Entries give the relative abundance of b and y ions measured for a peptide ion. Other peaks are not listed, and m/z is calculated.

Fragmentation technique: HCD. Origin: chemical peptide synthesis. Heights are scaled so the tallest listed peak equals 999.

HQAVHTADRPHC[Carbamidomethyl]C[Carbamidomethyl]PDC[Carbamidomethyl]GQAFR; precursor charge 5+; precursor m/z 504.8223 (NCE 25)
175.119|110 y(1)
197.116|20 y(3)²⁺
266.125|20 b(2)
287.148|60 b(5)²⁺
289.656|40 y(5)²⁺
322.187|240 y(2)
337.672|10 b(6)²⁺
369.671|40 y(6)²⁺
393.224|749 y(3)
417.543|30 b(11)³⁺
436.230|50 b(4)
470.886|60 b(12)³⁺
521.283|270 y(4)
524.230|519 b(13)³⁺
578.305|470 y(5)
594.923|999 b(15)³⁺
625.810|50 b(11)²⁺
648.267|140 b(16)³⁺
667.274|180 b(17)³⁺
705.826|20 b(12)²⁺
738.335|170 y(6)
785.841|40 b(13)²⁺
891.881|50 b(15)²⁺

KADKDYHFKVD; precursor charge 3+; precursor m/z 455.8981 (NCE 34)
134.045|947 y(1)
200.139|105 b(2)
233.113|578 y(2)
315.166|316 b(3)
323.171|999 y(5)²⁺
361.208|526 y(3)
404.703|736 y(6)²⁺
429.709|158 b(7)²⁺
443.261|105 b(4)
503.243|736 b(8)²⁺
508.277|684 y(4)
526.264|368 y(8)²⁺
558.288|210 b(5)
567.291|158 b(9)²⁺
583.777|263 y(9)²⁺
616.825|53 b(10)²⁺
619.296|578 y(10)²⁺
645.336|368 y(5)
808.399|105 y(6)
858.410|53 b(7)
923.426|158 y(7)
1005.479|210 b(8)

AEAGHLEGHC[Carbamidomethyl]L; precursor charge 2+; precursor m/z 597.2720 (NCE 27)
201.087|290 b(2)
272.124|120 b(3)
292.133|739 y(2)
329.146|110 b(4)
429.191|120 y(3)
433.203|180 y(7)²⁺
451.709|210 b(9)²⁺
461.714|150 y(8)²⁺
466.204|270 b(5)
486.213|200 y(4)
497.232|999 y(9)²⁺
531.725|869 b(10)²⁺
561.753|110 y(10)²⁺
579.289|200 b(6)
615.255|190 y(5)
708.331|170 b(7)
728.340|390 y(6)
765.353|130 b(8)
902.411|719 b(9)
922.420|200 y(8)
993.457|290 y(9)

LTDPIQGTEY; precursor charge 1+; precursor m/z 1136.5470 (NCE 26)
311.124|20 y(2)
330.166|70 b(3)
412.171|20 y(3)
427.219|190 b(4)
469.193|10 y(4)
540.303|290 b(5)
597.251|979 y(5)
668.361|939 b(6)
710.336|50 y(6)
725.383|350 b(7)
807.388|999 y(7)
826.430|460 b(8)
922.415|200 y(8)
955.473|410 b(9)
1023.463|20 y(9)

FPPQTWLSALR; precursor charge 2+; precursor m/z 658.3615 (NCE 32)
175.119|50 y(1)
245.128|170 b(2)
446.272|50 y(4)
536.301|180 y(9)²⁺
559.356|70 y(5)
584.827|959 y(10)²⁺
745.436|100 y(6)
846.483|220 y(7)
974.542|70 y(8)
1071.595|999 y(9)

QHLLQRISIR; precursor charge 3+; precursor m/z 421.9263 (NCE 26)
175.119|70 y(1)
266.125|20 b(2)
322.714|50 y(5)²⁺
375.235|50 y(3)
386.743|210 y(6)²⁺
443.285|609 y(7)²⁺
488.319|50 y(4)
499.827|999 y(8)²⁺
545.330|10 b(9)²⁺
568.357|110 y(9)²⁺

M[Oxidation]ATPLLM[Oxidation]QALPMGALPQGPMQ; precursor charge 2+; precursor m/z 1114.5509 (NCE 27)
147.076|50 y(1)
219.080|30 b(2)
278.117|30 y(2)
320.127|20 b(3)
375.170|110 y(3)
432.191|180 y(4)
643.348|30 b(6)
657.302|999 y(6)
770.387|130 y(7)
790.384|50 b(7)
898.445|30 y(9)
918.442|30 b(8)
989.479|110 b(9)
1102.563|340 b(10)
1126.538|470 y(11)
1239.622|30 y(12)
1330.657|30 b(12)
1387.678|20 b(13)
1458.715|60 b(14)
1571.799|170 b(15)

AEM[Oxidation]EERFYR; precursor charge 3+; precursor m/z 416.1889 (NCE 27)
175.119|50 y(1)
201.087|150 b(2)
321.180|70 y(4)²⁺
338.182|20 y(2)
385.701|230 y(5)²⁺
450.222|300 y(6)²⁺
485.251|40 y(3)
523.740|999 y(7)²⁺
588.261|509 y(8)²⁺

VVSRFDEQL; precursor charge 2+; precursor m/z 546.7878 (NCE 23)
132.102|354 y(1)
199.144|677 b(2)
260.160|193 y(2)
286.176|48 b(3)
417.211|145 b(7)²⁺
442.277|48 b(4)
481.241|548 b(8)²⁺
497.254|48 y(8)²⁺
589.346|113 b(5)
704.373|177 b(6)
833.415|758 b(7)
894.432|999 y(7)
961.474|596 b(8)
993.500|145 y(8)

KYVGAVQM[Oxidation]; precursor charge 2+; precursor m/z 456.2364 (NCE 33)
166.053|999 y(1)
292.166|90 b(2)
294.112|250 y(2)
393.180|80 y(3)
448.255|40 b(4)
519.293|519 b(5)
521.239|30 y(5)
618.361|509 b(6)
620.307|20 y(6)
746.420|140 b(7)

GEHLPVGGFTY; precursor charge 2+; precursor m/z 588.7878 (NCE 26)
182.081|549 y(1)
283.129|869 y(2)
324.130|180 b(3)
374.193|30 b(8)²⁺
430.197|40 y(3)
437.214|440 b(4)
447.727|160 b(9)²⁺
498.251|500 b(10)²⁺
534.267|30 b(5)
544.240|40 y(5)
633.336|240 b(6)
690.357|100 b(7)
740.361|100 y(7)
747.378|270 b(8)
853.445|20 y(8)
894.447|999 b(9)
995.495|380 b(10)

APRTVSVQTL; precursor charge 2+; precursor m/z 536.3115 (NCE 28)
132.102|240 y(1)
169.097|30 b(2)
233.150|709 y(2)
306.677|30 b(6)²⁺
356.211|90 b(7)²⁺
361.208|120 y(3)
420.240|210 b(8)²⁺
426.246|80 b(4)
470.764|170 b(9)²⁺
525.314|130 b(5)
612.346|190 b(6)
711.415|979 b(7)
839.473|999 b(8)
940.521|130 b(9)

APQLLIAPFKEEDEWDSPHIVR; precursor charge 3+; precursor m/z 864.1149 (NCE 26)
169.097|87 b(2)
175.119|119 y(1)
274.187|119 y(2)
297.156|185 b(3)
311.195|76 y(5)²⁺
354.711|65 y(6)²⁺
387.271|54 y(3)
410.240|478 b(4)
412.225|43 y(7)²⁺
505.264|98 y(8)²⁺
523.324|554 b(5)
524.330|185 y(4)
569.786|43 y(9)²⁺
621.383|271 y(5)
627.299|33 y(10)²⁺
636.408|413 b(6)
669.377|33 b(12)²⁺
707.445|239 b(7)
708.415|445 y(6)
726.890|33 b(13)²⁺
791.412|87 b(14)²⁺
823.442|423 y(7)
884.451|54 b(15)²⁺
893.923|43 y(14)²⁺
941.965|76 b(16)²⁺
942.450|999 y(15)²⁺
977.968|945 y(16)²⁺
985.481|43 b(17)²⁺
1009.521|217 y(8)
1034.510|977 y(17)²⁺
1091.052|640 y(18)²⁺
1102.537|65 b(19)²⁺
1138.564|130 y(9)
1147.594|369 y(19)²⁺
1159.079|65 b(20)²⁺
1208.613|76 b(21)²⁺
1211.624|195 y(20)²⁺
1253.591|98 y(10)
1382.634|54 y(11)
1452.773|43 b(13)
1511.676|65 y(12)
1581.816|76 b(14)